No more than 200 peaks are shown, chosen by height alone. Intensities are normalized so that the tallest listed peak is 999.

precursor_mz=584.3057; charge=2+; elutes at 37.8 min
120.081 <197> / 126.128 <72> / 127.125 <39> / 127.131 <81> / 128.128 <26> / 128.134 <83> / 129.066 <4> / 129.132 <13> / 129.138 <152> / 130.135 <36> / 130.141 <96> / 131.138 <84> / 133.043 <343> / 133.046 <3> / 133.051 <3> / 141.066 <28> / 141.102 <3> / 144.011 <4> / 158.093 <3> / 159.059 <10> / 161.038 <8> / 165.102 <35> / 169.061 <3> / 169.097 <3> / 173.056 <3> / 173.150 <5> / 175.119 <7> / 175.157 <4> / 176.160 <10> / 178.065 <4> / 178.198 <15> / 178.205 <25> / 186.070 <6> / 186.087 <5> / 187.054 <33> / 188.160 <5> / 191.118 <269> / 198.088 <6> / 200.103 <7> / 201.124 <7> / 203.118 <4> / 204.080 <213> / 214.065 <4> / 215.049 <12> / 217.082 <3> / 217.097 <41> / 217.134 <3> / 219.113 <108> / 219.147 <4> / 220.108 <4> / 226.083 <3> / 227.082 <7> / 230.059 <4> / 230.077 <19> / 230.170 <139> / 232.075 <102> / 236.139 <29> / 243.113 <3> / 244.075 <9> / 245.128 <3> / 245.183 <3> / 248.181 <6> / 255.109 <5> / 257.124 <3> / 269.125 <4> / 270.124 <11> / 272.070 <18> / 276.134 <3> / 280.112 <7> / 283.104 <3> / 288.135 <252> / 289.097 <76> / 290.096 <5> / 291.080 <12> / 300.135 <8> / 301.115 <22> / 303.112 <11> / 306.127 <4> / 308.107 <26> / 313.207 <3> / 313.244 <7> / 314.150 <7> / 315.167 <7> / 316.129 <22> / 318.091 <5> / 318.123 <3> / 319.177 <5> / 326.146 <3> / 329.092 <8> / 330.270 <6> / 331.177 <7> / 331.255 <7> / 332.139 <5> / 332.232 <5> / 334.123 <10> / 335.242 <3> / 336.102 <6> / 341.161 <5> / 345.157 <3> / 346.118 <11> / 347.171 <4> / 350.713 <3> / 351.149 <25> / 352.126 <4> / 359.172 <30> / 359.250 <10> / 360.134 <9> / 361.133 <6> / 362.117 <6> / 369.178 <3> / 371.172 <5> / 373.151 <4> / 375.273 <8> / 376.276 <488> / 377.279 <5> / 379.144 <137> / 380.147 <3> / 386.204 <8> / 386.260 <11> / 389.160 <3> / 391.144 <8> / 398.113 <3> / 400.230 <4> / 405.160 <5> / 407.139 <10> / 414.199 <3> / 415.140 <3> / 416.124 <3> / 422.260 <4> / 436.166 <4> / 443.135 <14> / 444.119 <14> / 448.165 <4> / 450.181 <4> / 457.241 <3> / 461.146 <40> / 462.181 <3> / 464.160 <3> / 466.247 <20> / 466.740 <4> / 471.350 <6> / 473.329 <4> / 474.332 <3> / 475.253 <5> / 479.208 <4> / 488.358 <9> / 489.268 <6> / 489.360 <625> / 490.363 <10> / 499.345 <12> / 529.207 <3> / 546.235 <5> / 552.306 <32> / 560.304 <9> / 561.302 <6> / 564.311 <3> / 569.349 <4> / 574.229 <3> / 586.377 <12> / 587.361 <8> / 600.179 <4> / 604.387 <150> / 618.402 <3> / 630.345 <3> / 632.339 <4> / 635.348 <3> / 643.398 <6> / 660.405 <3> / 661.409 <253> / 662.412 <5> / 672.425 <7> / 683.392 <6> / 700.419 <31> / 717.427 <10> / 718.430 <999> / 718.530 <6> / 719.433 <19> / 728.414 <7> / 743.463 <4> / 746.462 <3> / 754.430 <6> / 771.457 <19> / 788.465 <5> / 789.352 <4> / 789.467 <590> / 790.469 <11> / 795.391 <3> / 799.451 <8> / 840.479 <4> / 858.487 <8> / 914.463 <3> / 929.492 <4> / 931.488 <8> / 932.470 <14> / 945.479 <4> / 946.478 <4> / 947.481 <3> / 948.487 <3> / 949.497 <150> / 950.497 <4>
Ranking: {"AFC[+57.0215]AGGDIK[+229.1629]": 0.99}
Calculated mass: 1166.5957 Da; Precursor mass error: +1.0 ppm; Share of listed intensity explained: 82%; Cleavages seen: 7 of 8; Source protein: 3-hydroxyisobutyryl-CoA hydrolase, mitochondrial (Hibch, Q8QZS1); Organism: Mus musculus; Order taken from the database: A1-F2
Identified fragments: y1 at 376.276, y2 at 489.360, y3 at 604.387, y4 at 661.409, y5 at 718.430, y6 at 789.467, y7 at 949.497, y7++ at 475.253, b2 at 219.113, b3 at 379.144, b4 at 450.181, y1-NH3 at 359.250, y2-H2O at 471.350, y3-H2O at 586.377, y3-NH3 at 587.361, y4-H2O at 643.398, y5-H2O at 700.419, y5-H2O++ at 350.713, y6-H2O at 771.457, y7-H2O at 931.488, y7-NH3 at 932.470, y7-H2O++ at 466.247, y7-NH3++ at 466.740, a2 at 191.118, a3 at 351.149, AG internal at 129.066, GD internal at 173.056, AGG internal at 186.087, C[+57.0215]A-CO internal at 204.080, GGD internal at 230.077, C[+57.0215]A internal at 232.075, FC[+57.0215]-CO internal at 280.112, C[+57.0215]AG internal at 289.097, AGGD internal at 301.115, FC[+57.0215] internal at 308.107, C[+57.0215]AGG internal at 346.118, FC[+57.0215]AG internal at 436.166, imm(F) at 120.081, imm(C(cam)) at 133.043, whole tag at 230.170, reporter ion at 126.128, reporter ion at 127.125, reporter ion at 127.131, reporter ion at 128.128, reporter ion at 128.134, reporter ion at 129.132, reporter ion at 129.138, reporter ion at 130.135, reporter ion at 130.141, reporter ion at 131.138, y1 M+1 at 377.279, b3 M+1 at 380.147, y2 M+1 at 490.363, y4 M+1 at 662.412, y5 M+1 at 719.433, y6 M+1 at 790.469, y7 M+1 at 950.497

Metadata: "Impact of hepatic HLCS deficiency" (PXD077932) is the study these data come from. Biological source: Mus musculus. Recorded for this sample: run type: fraction series; material: liver; genotype: Hlcs floxed; time: 24 h fasted; tmt mix: eGFP-injected control and iCre-injected Hlcs liver knockout; fraction: 20. Cleaved with trypsin. Instrument = Orbitrap Fusion Lumos; fragmentation = HCD.